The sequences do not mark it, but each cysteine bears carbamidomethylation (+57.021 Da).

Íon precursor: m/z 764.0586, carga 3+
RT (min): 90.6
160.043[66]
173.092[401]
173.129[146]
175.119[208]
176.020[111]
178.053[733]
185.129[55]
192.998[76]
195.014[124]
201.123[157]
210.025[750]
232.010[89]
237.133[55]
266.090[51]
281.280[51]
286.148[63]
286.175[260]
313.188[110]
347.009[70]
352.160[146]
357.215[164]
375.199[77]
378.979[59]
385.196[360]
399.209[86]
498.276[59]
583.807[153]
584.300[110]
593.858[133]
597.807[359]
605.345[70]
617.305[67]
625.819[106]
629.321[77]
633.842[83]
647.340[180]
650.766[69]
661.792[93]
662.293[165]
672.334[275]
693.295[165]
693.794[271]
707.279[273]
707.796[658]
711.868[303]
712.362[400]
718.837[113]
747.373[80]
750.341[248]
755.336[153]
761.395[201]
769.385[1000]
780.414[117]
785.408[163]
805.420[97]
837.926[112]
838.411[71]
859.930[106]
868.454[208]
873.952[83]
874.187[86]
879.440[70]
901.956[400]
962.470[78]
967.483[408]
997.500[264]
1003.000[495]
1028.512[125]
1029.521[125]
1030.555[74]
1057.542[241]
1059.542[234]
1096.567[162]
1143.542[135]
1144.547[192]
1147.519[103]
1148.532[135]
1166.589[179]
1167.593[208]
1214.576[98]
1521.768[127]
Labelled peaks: [(173.092, "b2"), (175.119, "y1"), (185.129, "internal AL"), (237.133, "internal HV"), (286.148, "y2-H2O"), (286.175, "b3"), (357.215, "b4"), (375.199, "y3"), (385.196, "y7++"), (597.807, "b12++"), (647.340, "b13++"), (672.334, "y6"), (711.868, "b14++"), (761.395, "b15++"), (769.385, "y7"), (780.414, "y14++"), (837.926, "y15++"), (868.454, "y8"), (901.956, "y17++"), (967.483, "y18++"), (997.500, "y9"), (1003.000, "y19++"), (1057.542, "b11"), (1059.542, "y20++"), (1096.567, "y10"), (1521.768, "b15")]
Proposed peptides:
#1 TALAMGADRGIHVEVPPAEAER (firm, 99%)
Mods: none
Calculated mass: 2289.1536 Da
Backbone bonds with an ion: 14 of 21
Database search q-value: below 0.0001
Organism: Homo sapiens

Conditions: Species in the dataset: Homo sapiens and Mus musculus. The peptides come from proteins digested with trypsin. Note that the instrument was Q Exactive.